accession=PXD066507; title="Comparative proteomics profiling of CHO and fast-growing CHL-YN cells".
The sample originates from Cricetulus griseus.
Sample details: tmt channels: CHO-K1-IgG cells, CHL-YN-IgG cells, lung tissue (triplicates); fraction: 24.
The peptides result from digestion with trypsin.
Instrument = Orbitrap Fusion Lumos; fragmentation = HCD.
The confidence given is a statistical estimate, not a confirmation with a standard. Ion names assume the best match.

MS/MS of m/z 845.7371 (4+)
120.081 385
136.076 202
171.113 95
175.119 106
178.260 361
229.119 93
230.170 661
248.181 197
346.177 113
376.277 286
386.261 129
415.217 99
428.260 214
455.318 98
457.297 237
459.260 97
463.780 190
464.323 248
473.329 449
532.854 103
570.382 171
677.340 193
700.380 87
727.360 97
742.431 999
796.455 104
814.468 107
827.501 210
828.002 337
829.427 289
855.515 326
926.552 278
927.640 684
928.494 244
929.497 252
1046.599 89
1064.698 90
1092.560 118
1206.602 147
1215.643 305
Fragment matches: 376.277 y(1), 473.329 y(2), 927.640 y(4), 464.323 y(4)++, 1064.698 y(5), 532.854 y(5)++, 827.501 y(10)++, 457.297 b(3), 570.382 b(4), 742.431 b(6), 855.515 b(7), 926.552 b(8), 1215.643 b(11), 455.318 y(2)-H2O, 171.113 internal GL, 229.119 internal DL, 346.177 internal PFT, 459.260 internal LPFT, 727.360 internal PFTLMH, 120.081 imm F, 230.170 cleaved tag, 828.002 y(10)++ isotope
Top candidate: (+229.16)-GGLLGDLASSDVAVELPFTLMHPK(+229.16)PK(+229.16)
Certainty: probable, 90%
Formula: C146[13C]12H258N33[15N]3O42S; Theoretical neutral mass: 3378.9194 Da; Explained intensity: 67%; Protein: Beta-arrestin-1 (Arrb1, A0A9J7JK29); Protein positions: 344-369; Taxon: Cricetulus griseus